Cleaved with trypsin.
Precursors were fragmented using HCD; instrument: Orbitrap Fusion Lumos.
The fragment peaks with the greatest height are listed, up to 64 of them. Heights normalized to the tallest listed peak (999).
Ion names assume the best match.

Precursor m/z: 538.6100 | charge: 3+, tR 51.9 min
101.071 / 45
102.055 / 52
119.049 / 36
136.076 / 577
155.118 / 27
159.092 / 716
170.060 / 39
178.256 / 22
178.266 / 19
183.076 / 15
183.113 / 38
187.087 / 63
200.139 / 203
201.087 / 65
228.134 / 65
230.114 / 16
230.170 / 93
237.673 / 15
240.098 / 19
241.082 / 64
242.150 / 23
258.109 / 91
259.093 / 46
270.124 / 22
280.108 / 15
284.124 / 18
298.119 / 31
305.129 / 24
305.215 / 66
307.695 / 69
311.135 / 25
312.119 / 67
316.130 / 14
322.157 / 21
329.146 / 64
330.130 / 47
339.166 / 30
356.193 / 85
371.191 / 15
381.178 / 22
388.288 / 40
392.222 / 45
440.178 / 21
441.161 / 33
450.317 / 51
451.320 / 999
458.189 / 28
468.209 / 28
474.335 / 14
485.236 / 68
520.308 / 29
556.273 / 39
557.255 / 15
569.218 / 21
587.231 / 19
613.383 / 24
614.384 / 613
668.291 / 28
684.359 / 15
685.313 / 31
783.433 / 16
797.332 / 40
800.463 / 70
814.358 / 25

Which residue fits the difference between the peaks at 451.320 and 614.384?
The step is 163.064; tyrosine (Y) has residue mass 163.063 and matches it.

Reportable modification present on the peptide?
Yes, the peptide has a TMTpro tag on K10.

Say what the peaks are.
* 101.07 = imm. Q
* 102.06 = imm. E
* 136.08 = imm. Y
* 159.09 = imm. W
* 183.08 = int EA-18
* 200.14 = a2
* 201.09 = int EA
* 228.13 = b2
* 230.11 = int QE-28
* 240.10 = int QE-18
* 241.08 = int EE-18
* 242.15 = int LQ
* 258.11 = int QE
* 259.09 = int EE
* 298.12 = int EW-18
* 305.22 = intact tag
* 307.70 = y2^2
* 311.14 = int QEA-18
* 312.12 = int EAE-18
* 316.13 = int EW
* 329.15 = int QEA
* 330.13 = int EAE
* 339.17 = b3-17
* 356.19 = b3
* 371.19 = int LQE
* 392.22 = y3-17^2
* 451.32 = y1
* 458.19 = int QEAE
* 468.21 = b4-17
* 485.24 = b4
* 556.27 = b5
* 614.38 = y2
* 668.29 = b6-17
* 685.31 = b6
* 783.43 = y3-17
* 797.33 = b7-17
* 800.46 = y3
* 814.36 = b7

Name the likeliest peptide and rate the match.
NLQEAEEWYK(tmtpro)
Conf.: high

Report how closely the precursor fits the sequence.
Compared with the calculated m/z (538.6092), the error amounts to +1.5 ppm.

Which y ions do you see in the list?
y1, y2 and y3.

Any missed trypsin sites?
None were missed.